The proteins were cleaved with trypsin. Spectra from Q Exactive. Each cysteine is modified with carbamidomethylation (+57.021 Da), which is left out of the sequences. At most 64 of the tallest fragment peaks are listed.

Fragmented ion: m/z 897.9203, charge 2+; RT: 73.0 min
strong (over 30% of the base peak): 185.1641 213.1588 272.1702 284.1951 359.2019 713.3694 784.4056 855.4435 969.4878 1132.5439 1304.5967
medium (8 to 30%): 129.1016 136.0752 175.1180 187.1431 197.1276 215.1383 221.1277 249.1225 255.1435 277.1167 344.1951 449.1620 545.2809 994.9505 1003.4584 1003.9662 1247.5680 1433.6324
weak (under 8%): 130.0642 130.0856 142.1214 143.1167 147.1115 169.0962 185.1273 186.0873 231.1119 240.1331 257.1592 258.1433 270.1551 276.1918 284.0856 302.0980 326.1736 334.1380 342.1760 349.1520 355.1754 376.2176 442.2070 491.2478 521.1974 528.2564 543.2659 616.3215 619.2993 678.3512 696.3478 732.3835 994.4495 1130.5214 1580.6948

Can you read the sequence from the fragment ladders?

Neutral mass 1793.826 Da (precursor m/z 897.9203, 2+).

y series, C-terminal end first, starting from the mass of water plus a proton (19.018):
y1 175.1180: +156.1002 = R
y2 272.1702: +97.0522 = P
y3 359.2019: +87.0317 = S
y4 545.2809: +186.0790 = W
y5 616.3215: +71.0406 = A
y6 713.3694: +97.0479 = P
y7 784.4056: +71.0362 = A
y8 855.4435: +71.0379 = A
y9 969.4878: +114.0443 = N
y10 1132.5439: +163.0561 = Y
y11 1247.5680: +115.0241 = D
y12 1304.5967: +57.0287 = G
y13 1433.6324: +129.0357 = E
y14 1580.6948: +147.0624 = F
From the final y ion to the full peptide (MH+): 214.14 = a gap that may be L/I + T (this step gives no order)

The b series is read from the N-terminus and starts from a proton (1.007):
b2 215.1383: +214.1310 = a gap that may be L/I + T (this step gives no order)
b4 491.2478: +276.1095 = a gap that may be E + F (this step gives no order)

Together the steps give <gap 214.1310>FEGDYNAAPAWSPR, with each open stretch written as its mass.

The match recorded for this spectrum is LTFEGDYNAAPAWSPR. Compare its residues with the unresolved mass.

LT weighs 214.132, for the gap of 214.1310.
Its calculated mass is 1793.837 Da, and the precursor gives 1793.826.

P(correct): 99%
What each peak is: y1 175.1180 | y2 272.1702 | y3 359.2019 | y4 545.2809 | y5 616.3215 | y6 713.3694 | y7 784.4056 | y8 855.4435 | y9 969.4878 | y10 1132.5439 | y11 1247.5680 | y12 1304.5967 | y13 1433.6324 | y14 1580.6948 | b2 215.1383 | b4 491.2478 | y2-17 255.1435 | y3-17 342.1760 | y4-17 528.2564 | y6-17 696.3478 | b2-18 197.1276 | b3-18 344.1951 | a2 187.1431 | int AP 169.0962 | int NA 186.0873 | int TF-28 221.1277 | int TF-18 231.1119 | int AAP 240.1331 | int TF 249.1225 | int FE 277.1167 | int EGD-18 284.0856 | int EGD 302.0980 | int FEG 334.1380 | int PAW 355.1754 | int PAWS 442.2070 | int FEGD 449.1620 | imm. Y 136.0752